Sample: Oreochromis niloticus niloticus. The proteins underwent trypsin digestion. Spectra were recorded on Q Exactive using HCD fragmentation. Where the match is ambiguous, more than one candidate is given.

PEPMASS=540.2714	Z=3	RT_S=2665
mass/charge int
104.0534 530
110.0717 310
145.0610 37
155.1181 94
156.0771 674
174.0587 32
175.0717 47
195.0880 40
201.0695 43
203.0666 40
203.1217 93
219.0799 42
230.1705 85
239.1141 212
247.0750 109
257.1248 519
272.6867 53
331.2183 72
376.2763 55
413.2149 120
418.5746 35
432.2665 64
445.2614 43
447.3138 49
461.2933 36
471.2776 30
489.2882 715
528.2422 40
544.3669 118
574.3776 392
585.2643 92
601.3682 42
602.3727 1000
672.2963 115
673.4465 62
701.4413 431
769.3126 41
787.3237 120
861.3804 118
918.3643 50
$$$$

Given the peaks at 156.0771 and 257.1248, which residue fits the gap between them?
The observed gap, 101.0477, agrees with the residue mass of threonine (T), 101.0477.

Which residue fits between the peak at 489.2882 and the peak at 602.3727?
The observed gap, 113.0845, agrees with the residue mass of leucine or isoleucine (L/I), 113.0841.

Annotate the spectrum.
y1 +H 156.0771; y2 +T 257.1248; y4 +GV 413.2149; y5 +D 528.2422; y6 +G 585.2643; y7 +S 672.2963; y8 +D 787.3237; y9 +M 918.3643; b1 +[TMT6plex]-T 331.2183; b2 +T 432.2665; b3 +G 489.2882; b4 +I 602.3727; b5 +V 701.4413; y2-H2O 239.1141; y8-H2O 769.3126; b3-H2O 471.2776; a3 461.2933; a4 574.3776; a5 673.4465; int SG 145.0610; int DS-CO 175.0717; int DS 203.0666; int MD-CO 219.0799; int MD 247.0750; imm. M 104.0534; imm. H 110.0717; whole tag 230.1705

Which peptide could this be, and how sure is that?
1. [TMT6plex]-TTGIVMDSGDGVTH (0.99)

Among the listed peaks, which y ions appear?
y1, y2, y4, y5, y6, y7, y8 and y9.